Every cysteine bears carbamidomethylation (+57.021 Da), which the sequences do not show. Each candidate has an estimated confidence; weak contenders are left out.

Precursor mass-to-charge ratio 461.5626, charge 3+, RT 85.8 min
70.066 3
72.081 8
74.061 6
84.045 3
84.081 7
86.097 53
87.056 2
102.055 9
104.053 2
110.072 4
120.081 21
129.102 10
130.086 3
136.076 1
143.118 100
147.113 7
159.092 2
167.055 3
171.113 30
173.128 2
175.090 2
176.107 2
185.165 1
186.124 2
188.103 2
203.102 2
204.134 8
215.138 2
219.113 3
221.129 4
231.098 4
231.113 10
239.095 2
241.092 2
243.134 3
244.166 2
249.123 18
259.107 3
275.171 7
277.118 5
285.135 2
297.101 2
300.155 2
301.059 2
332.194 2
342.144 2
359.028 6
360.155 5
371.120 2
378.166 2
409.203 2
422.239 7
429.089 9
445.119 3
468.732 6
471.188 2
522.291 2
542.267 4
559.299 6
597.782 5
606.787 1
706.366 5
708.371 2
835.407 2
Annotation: 143.12: a2, 86.10: Imm-L/I, 171.11: b2, 120.08: Imm-F, 249.12: internal-FT, 231.11: internal-FT-H2O, 129.10: y1-H2O, 102.06: Imm-E, 204.13: y2, 84.08: Imm-K-NH3, 147.11: y1, 275.17: y3, 422.24: y4, 74.06: y1(2+), 559.30: y5, 468.73: y8(2+), 597.78: y10-H2O(2+), 360.16: internal-EFT-H2O, 706.37: y6, 277.12: internal-EF, 542.27: y9(2+), 110.07: Imm-H, 221.13: internal-FT-CO, 231.10: internal-TE, 84.05: Imm-E-H2O, 130.09: y1-NH3, 259.11: internal-EF-H2O, 243.13: internal-LE, 219.11: internal-FA, 203.10: internal-TE-CO, 300.16: b3, 215.14: internal-LE-CO, 186.12: y2-H2O, 409.20: y7-H2O(2+), 378.17: internal-EFT, 835.41: y7, 285.14: internal-FH, 606.79: y10(2+)
Best match: GLEFTEFHFAGK
How sure: secure
Modified residues: none
Formula: C66H91N15O18
Calculated monoisotopic mass: 1381.6667 Da
Mass error: -0.5 ppm
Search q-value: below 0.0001
Taxon: Cryptococcus neoformans
Residues the ladder does not order: G1-L2

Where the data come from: Organism: Cryptococcus neoformans VNI. The study asks how combined iron and copper exposure changes the cytoplasmic proteome of two clinical isolates of Cryptococcus neoformans var. grubii VNI with high and low pathogenicity. Each isolate was grown in minimal medium with or without 50 µM iron plus 500 µM copper, in four biological replicates, and the conditions were compared by label-free quantitative proteomics. Sample conditions: strain: clinical isolate 2807 (VNI); material: cytoplasmic protein extract of yeast cells; medium: minimal medium. Protease: trypsin. The instrument was Q Exactive HF.